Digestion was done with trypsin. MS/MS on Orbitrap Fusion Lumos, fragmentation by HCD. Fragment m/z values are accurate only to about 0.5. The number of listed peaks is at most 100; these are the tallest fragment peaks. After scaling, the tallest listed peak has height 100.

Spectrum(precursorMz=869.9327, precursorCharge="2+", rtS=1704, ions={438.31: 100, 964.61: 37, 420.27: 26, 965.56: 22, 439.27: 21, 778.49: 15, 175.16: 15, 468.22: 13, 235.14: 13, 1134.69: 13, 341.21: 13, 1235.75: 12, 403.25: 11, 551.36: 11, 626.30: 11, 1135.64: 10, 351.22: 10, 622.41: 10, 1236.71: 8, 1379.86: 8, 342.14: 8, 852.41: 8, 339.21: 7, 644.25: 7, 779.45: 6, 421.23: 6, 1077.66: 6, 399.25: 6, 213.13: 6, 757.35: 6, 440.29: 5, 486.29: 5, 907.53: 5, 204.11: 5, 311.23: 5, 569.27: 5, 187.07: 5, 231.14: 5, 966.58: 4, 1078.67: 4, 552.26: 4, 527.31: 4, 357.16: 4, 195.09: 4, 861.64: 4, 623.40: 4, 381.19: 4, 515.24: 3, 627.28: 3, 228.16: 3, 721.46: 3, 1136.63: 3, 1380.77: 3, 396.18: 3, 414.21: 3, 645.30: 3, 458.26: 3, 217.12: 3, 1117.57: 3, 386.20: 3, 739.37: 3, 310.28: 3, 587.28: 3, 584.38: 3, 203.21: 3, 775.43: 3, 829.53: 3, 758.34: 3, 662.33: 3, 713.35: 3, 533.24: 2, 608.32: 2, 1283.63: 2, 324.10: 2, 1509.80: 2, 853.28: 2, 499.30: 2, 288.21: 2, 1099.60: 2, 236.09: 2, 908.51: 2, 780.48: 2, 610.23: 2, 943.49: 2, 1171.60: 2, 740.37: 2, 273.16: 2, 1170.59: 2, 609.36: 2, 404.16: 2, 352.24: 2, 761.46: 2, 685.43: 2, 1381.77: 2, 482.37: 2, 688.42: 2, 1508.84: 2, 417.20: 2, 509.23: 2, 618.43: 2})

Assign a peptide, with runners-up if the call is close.
ETEGSTGIGEGVAIPHGK - firm

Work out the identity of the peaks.
y_4: 438.31
y_10: 964.61
y_4-H2O: 420.27
y_10 isotope: 965.56
y_4 isotope: 439.27
y_8: 778.49
y_12: 1134.69
y_3: 341.21
y_13: 1235.75
y_5: 551.36
y_12 isotope: 1135.64
y_6: 622.41
y_13 isotope: 1236.71
y_15: 1379.86
b_7-H2O: 644.25
y_8 isotope: 779.45
y_11: 1077.66
b_4-H2O: 399.25
b_2-H2O: 213.13
b_8-H2O: 757.35
b_5-H2O: 486.29
y_9: 907.53
y_2: 204.11
b_2: 231.14
y_11 isotope: 1078.67
y_5 isotope: 552.26
y_6 isotope: 623.40
y_7: 721.46
b_12: 1117.57
b_6-H2O: 587.28
a_2: 203.21
b_8: 775.43
b_8-H2O isotope: 758.34
b_7: 662.33
b_14-H2O: 1283.63
b_12-H2O: 1099.60
y_9 isotope: 908.51
b_10-H2O: 943.49
b_13-H2O: 1170.59
y_8-NH3: 761.46
y_16: 1508.84
b_4: 417.20

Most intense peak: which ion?
Identity of m/z 438.31: y_4 - the last 4 residues (PHGK), charge 1+.

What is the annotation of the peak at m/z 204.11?
m/z: 204.11 | Ion: y_2 | Description: the last 2 residues (GK), charge 1+

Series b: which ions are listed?
b2, b4, b7, b8 and b12.

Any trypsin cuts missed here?
No, none.